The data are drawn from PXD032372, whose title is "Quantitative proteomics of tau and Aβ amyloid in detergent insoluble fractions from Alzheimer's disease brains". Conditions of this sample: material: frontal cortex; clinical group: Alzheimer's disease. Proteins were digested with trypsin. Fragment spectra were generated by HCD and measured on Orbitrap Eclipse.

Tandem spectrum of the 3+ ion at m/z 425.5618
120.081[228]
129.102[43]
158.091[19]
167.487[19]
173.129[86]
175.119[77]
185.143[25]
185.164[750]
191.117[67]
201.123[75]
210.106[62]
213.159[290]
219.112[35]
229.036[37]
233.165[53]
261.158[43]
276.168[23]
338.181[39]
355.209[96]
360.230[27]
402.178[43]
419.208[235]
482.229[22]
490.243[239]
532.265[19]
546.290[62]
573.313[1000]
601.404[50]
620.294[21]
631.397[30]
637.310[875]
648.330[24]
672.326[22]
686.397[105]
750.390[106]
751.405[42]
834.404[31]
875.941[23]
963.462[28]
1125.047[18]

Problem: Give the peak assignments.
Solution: y1-NH3+ 158.09, y1+ 175.12, a2+ 185.16, b2+ 213.16, y2+ 276.17, y7++ 482.23, y5+ 648.33, y6+ 834.40, y7+ 963.46

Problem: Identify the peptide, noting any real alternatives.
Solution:
1) LVVEWDKETR: 0.99
Probably co-isolated: VLFAPM[Oxidation]R [z=2] - b3+ 360.23, y3+ 419.21, y4+ 490.24, y5+ 637.31, y6+ 750.39